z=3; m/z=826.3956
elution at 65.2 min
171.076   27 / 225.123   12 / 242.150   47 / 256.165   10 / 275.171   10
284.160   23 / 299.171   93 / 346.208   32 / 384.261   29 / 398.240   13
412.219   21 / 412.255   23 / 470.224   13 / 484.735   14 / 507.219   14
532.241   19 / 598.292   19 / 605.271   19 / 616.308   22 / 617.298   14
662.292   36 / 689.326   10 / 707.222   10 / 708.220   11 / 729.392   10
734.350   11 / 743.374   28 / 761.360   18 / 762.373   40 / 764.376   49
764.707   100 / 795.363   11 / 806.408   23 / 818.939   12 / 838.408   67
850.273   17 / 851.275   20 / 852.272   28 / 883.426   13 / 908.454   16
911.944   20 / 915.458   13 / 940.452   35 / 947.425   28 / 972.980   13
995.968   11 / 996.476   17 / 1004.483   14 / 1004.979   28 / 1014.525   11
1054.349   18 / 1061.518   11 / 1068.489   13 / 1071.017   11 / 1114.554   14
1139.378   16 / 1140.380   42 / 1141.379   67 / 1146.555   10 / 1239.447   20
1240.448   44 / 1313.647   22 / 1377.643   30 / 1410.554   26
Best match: GEP[Oxidation]GLQGFP[Oxidation]GKP[Oxidation]GFLGEVGP[Oxidation]P[Oxidation]GM[Oxidation]R
How sure: 35%
Close rivals: -
Annotation: y5 at 605.271 | y6 at 662.292 | y7 at 761.360 | y9 at 947.425 | y13 at 1377.643 | y13 2+ at 689.326 | y16 2+ at 838.408 | y17 2+ at 911.944 | y18 2+ at 940.452 | y19 2+ at 1004.483 | y22 3+ at 764.376 | b5 at 470.224 | b18 2+ at 908.454 | y6-CH4SO at 598.292 | y9-CH4SO at 883.426 | y13-CH4SO at 1313.647 | y16-CH4SO 2+ at 806.408 | y19-NH3 2+ at 995.968 | internal P[Oxidation]GL at 284.160 | internal GLQ at 299.171 | internal P[Oxidation]GLQ at 412.219 | internal P[Oxidation]GLQGF at 616.308 | y22 3+ 13C at 764.707 | y19-NH3 2+ 13C at 996.476 | y19 2+ 13C at 1004.979

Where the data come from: Sample source (organism): Homo sapiens. Protease for the digest: trypsin. These are HCD spectra acquired on Orbitrap Fusion Lumos.